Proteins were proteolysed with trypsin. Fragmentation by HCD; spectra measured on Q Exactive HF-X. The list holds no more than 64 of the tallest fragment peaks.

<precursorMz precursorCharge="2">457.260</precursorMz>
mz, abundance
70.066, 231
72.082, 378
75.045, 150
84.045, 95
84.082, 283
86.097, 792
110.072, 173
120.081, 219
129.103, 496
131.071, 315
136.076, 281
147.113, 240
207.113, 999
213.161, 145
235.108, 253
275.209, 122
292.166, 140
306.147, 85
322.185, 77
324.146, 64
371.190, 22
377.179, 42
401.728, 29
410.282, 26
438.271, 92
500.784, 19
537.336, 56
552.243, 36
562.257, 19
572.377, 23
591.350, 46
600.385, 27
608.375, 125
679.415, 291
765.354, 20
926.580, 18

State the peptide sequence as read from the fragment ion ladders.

Since the precursor at m/z 457.260 has charge 2+, its neutral mass is 912.505 Da.

y ions: C-terminus first, starting mass water plus a proton (19.018):
y1 147.113: +128.095 = K
y2 275.209: +128.096 = K
y3 438.271: +163.062 = Y
y4 537.336: +99.065 = V
y5 608.375: +71.039 = A
y6 679.415: +71.040 = A
From the final y ion to the full peptide (MH+): 234.10 = a mass that would fit A + Y, or F + S, or H + P

b series, read from the N-terminus, starting from a proton (1.007):
b2 235.108: +234.101 = a mass that would fit A + Y, or F + S, or H + P
b3 306.147: +71.039 = A
b4 377.179: +71.032 = A

These steps get as far as <234.101>AAVYKK, leaving the gaps open.

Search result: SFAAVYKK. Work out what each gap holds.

Gap 234.101 -> SF (234.100)
The peptide's calculated mass is 912.507 Da.

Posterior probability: 99%
Marked peaks: imm(V) = 72.08, imm(K-NH3) = 84.08, imm(F) = 120.08, y1-H2O = 129.10, imm(Y) = 136.08, y1 = 147.11, a2 = 207.11, b2 = 235.11, y2 = 275.21, internal-YK = 292.17, b3 = 306.15, b4 = 377.18, y3 = 438.27, y4 = 537.34, y5-NH3 = 591.35, y5 = 608.38, y6 = 679.42